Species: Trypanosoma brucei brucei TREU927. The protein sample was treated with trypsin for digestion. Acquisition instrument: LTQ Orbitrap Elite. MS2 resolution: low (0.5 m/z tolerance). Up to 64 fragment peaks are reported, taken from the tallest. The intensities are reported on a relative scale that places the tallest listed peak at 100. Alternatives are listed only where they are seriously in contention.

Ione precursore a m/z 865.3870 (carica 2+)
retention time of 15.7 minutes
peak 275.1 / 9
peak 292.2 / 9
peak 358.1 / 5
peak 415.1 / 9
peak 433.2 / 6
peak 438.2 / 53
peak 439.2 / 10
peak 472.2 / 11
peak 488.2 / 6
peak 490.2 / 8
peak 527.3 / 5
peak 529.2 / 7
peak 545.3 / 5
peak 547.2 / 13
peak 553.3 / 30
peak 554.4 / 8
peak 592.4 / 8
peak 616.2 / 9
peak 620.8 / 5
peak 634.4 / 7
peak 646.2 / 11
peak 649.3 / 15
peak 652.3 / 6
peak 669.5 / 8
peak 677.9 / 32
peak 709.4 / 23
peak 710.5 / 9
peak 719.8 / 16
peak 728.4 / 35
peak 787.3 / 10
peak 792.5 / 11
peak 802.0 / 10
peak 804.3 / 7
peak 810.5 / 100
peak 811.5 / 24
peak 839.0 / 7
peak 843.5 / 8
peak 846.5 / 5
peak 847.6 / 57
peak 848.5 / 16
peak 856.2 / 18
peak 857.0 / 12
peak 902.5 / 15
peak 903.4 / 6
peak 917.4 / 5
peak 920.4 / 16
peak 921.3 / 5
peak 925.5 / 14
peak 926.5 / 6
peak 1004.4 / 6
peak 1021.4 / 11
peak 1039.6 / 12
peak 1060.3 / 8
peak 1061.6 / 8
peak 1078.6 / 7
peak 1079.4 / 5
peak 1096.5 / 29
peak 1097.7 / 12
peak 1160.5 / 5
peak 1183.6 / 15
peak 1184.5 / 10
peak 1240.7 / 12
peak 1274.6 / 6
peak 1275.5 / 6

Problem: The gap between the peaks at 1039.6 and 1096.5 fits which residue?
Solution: A residue mass of 57.0, that of glycine (G), matches the observed gap of 56.9.

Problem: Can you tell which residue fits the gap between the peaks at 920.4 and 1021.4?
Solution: Gap 101.0: threonine (T), residue mass 101.0.

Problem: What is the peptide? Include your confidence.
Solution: (pyro)-QYTGGGSGNDTGVDYKK (99%)

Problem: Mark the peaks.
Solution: y3 (438.2), y4 (553.3), y5 (652.3), y6 (709.4), y7 (810.5), y8 (925.5), y9 (1039.6), y10 (1096.5), y11 (1183.6), y11²⁺ (592.4), y12 (1240.7), y12²⁺ (620.8), y13²⁺ (649.3), y14²⁺ (677.9), y15²⁺ (728.4), b2 (275.1), b4 (433.2), b5 (490.2), b6 (547.2), b10 (920.4), b11 (1021.4), y10-H2O (1078.6), b3-H2O (358.1), b4-H2O (415.1), b5-H2O (472.2), b6-H2O (529.2), b7-H2O (616.2), b9-H2O (787.3), b11-NH3 (1004.4), b12-H2O (1060.3), b13-NH3 (1160.5), b14-H2O (1274.6), y7-H2O or b16²⁺ (792.5), y3 isotope (439.2), y4 isotope (554.4), y6 isotope (710.5), y7 isotope (811.5), b10 isotope (921.3), y8 isotope (926.5), y10 isotope (1097.7), y11 isotope (1184.5)

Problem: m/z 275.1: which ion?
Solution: Identity of m/z 275.1: b2 - the first 2 residues (QY), charge 1+.